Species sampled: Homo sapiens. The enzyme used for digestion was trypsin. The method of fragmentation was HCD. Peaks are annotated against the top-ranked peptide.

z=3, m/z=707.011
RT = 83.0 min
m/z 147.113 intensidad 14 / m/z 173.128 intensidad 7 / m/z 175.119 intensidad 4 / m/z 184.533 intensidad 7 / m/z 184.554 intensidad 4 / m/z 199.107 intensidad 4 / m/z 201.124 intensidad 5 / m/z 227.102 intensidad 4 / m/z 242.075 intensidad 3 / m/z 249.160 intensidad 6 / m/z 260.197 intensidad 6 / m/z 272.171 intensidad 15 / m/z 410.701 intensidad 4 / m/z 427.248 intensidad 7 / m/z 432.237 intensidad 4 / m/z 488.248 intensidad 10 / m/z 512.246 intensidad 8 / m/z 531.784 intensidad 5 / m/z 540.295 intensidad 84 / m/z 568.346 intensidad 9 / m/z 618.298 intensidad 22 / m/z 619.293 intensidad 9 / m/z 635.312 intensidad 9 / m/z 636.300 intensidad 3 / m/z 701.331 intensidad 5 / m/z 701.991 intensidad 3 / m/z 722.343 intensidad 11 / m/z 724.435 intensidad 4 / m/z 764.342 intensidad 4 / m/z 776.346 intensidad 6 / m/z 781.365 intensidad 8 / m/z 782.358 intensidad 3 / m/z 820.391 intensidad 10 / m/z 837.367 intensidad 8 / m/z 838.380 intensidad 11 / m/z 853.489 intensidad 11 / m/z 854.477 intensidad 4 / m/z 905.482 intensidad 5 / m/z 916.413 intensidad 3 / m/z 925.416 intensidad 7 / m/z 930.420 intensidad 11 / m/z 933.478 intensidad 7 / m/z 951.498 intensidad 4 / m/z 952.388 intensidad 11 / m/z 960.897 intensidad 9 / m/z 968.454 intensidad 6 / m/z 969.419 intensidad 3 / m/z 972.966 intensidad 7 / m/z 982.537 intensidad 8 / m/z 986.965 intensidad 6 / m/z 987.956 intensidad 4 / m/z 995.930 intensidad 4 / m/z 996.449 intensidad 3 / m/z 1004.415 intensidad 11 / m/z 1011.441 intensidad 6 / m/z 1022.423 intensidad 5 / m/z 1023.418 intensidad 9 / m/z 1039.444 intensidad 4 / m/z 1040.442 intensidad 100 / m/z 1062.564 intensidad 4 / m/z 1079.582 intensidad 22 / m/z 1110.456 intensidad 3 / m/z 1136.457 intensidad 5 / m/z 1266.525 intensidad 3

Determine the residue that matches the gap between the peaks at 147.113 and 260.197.
Taking the difference yields 113.084, in agreement with leucine or isoleucine (L/I), residue mass 113.084.

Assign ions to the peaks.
{"147.113": "y1", "199.107": "PE-CO internal", "227.102": "PE internal", "260.197": "y2", "427.248": "y7^2+", "432.237": "b3", "512.246": "PEER internal", "531.784": "y9-NH3^2+", "540.295": "y9^2+", "568.346": "y5", "618.298": "b5", "701.331": "precursor-NH3^3+", "764.342": "b6-NH3", "776.346": "b13^2+", "781.365": "b6", "838.380": "b7", "853.489": "y7", "925.416": "b8", "930.420": "b16^2+", "972.966": "y17-H2O^2+", "982.537": "y8", "986.965": "b17^2+", "1022.423": "b9-H2O", "1023.418": "b9-NH3", "1040.442": "b9", "1062.564": "y9-NH3", "1079.582": "y9", "1266.525": "b11"}

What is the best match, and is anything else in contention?
RFQGEYGSDPEERPPNLK
Chance of being right: 99%

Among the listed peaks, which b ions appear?
b3, b5, b6, b7, b8, b9, b11, b13, b16 and b17.

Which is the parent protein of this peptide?
U3 small nucleolar RNA-associated protein 25 homolog (UTP25, Q68CQ4), residues 391 to 408.